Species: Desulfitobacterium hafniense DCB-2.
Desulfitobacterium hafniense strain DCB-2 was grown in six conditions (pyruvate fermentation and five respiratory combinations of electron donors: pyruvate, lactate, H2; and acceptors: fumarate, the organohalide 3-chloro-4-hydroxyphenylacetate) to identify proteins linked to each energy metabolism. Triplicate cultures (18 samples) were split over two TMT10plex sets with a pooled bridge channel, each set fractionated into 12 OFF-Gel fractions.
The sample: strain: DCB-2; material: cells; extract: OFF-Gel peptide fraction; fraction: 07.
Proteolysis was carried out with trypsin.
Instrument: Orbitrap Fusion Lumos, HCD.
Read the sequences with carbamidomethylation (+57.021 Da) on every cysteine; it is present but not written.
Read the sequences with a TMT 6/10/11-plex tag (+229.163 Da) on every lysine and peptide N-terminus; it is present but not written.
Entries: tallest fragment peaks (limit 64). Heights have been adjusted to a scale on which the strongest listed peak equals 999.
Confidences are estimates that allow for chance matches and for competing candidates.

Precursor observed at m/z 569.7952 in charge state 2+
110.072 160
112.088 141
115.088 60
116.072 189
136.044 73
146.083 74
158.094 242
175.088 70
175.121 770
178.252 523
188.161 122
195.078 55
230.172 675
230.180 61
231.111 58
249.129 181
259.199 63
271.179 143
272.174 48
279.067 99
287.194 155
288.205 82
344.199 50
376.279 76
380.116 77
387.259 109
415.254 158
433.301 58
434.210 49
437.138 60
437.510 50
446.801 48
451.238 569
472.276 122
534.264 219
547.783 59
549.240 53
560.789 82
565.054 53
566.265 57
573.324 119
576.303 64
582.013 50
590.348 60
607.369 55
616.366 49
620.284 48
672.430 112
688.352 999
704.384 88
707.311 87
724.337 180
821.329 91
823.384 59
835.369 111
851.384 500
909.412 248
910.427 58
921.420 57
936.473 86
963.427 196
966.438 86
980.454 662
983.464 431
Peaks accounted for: 175.121 y1 +R; 288.205 y2 +L; 451.238 y3 +M[+31.9898]; 566.265 y4 +D; 724.337 y6 +GT; 287.194 b1 +G; 415.254 b2 +Q; 472.276 b3 +G; 573.324 b4 +T; 688.352 b5 +D; 851.384 b6 +M[+31.9898]; 158.094 y1-NH3; 271.179 y2-NH3; 434.210 y3-NH3; 549.240 y4-NH3; 707.311 y6-NH3; 835.369 y7-NH3; 259.199 a1; 387.259 a2; 823.384 a6; 560.789 p-H2O^2; 279.067 DM[+31.9898] internal; 380.116 TDM[+31.9898] internal; 437.138 GTDM[+31.9898] internal; 112.088 Imm-R-NH3; 230.172 cleaved tag
Leading candidate: GQGTDM[+31.9898]LR
Assignment confidence: fairly high
Elemental formula: C42[13C]4H80N13[15N]O17S; Calculated monoisotopic mass: 1137.5651 Da; Error: +9.4 ppm; Matched intensity: 55%; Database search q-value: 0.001; From protein: Uncharacterized protein (Dhaf_0997, B8FYH0); Taxon: Desulfitobacterium hafniense; Measured neutral mass: 1137.576 Da; Stretches of unproven order: none